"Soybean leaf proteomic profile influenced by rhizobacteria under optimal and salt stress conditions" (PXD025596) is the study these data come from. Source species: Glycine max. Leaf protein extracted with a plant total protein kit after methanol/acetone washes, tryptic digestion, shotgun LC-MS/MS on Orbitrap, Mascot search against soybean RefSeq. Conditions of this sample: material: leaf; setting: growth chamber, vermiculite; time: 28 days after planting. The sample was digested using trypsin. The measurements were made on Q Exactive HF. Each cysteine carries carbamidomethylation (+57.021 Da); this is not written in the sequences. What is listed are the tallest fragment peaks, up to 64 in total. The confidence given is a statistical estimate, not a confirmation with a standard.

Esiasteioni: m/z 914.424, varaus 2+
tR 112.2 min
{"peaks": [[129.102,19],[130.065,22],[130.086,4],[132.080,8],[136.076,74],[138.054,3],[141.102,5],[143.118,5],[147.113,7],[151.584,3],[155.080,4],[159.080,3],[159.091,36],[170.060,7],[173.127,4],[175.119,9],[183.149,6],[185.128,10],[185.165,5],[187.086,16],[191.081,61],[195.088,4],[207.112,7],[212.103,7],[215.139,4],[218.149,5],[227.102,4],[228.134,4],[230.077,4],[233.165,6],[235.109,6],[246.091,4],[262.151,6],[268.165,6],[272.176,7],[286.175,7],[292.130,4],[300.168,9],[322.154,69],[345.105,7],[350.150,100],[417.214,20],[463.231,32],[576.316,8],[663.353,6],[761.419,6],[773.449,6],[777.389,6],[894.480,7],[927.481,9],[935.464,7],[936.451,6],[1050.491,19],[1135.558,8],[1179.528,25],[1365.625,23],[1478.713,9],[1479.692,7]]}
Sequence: YWLWEDGTNSLNMAK
Posterior probability: 99%
Formula: C83H118N20O25S
Calculated monoisotopic mass: 1826.8298 Da
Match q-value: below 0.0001
Observed mass: 1826.833 Da
Order not fixed by the main ion series: Y1-W2, G7-T8, N12-M13
Peak identities: {"y1 +K": 147.113, "y2 +A": 218.149, "y5 +LNM": 576.316, "y6 +S": 663.353, "y7 +N": 777.389, "y9 +GT": 935.464, "y10 +D": 1050.491, "y11 +E": 1179.528, "y13 +LW": 1478.713, "b2 +YW": 350.150, "b3 +L": 463.231, "b11": 1365.625, "y1-H2O": 129.102, "y1-NH3": 130.086, "a2": 322.154, "int LN": 228.134, "int NM": 246.091, "int WL-CO": 272.176, "int WL": 300.168, "immonium Y": 136.076, "immonium W": 159.091}